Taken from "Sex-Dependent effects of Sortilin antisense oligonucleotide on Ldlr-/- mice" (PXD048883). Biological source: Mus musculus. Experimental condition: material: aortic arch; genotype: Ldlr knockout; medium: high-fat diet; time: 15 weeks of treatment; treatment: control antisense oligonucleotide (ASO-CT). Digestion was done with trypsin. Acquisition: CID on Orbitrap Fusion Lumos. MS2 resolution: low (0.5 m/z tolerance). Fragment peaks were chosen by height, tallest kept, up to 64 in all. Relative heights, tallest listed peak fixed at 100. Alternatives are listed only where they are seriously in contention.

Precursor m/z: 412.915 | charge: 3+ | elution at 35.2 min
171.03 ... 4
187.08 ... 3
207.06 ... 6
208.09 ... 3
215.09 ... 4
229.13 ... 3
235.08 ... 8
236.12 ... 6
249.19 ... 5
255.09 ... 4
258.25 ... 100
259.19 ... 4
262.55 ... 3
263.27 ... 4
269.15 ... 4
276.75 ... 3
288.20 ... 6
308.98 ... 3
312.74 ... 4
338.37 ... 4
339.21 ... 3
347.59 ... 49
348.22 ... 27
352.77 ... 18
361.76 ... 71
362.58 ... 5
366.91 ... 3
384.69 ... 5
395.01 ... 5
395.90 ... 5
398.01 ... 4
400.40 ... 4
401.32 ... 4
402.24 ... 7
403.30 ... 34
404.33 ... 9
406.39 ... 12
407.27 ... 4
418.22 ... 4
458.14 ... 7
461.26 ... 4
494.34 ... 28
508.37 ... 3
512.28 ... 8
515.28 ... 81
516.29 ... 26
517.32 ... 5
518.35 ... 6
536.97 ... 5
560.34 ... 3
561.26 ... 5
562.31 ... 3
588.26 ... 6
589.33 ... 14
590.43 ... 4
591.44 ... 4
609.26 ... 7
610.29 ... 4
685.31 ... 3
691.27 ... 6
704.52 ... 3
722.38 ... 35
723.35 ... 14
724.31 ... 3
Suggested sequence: SIHTLGLPATVK
Probability: 0.98
Competing matches: none found
Molecular formula: C56H97N15O16
Monoisotopic mass: 1235.7238 Da
Explained intensity: 48%
Protein's organism: Mus musculus
Precursor neutral mass: 1235.723 Da
Marked peaks:
y4	418.22
y5	515.28
y5 2+	258.25
y7	685.31
b6	609.26
b7	722.38
b7 2+	361.76
b7-H2O 2+	352.77
y5 13C	516.29
b7 13C	723.35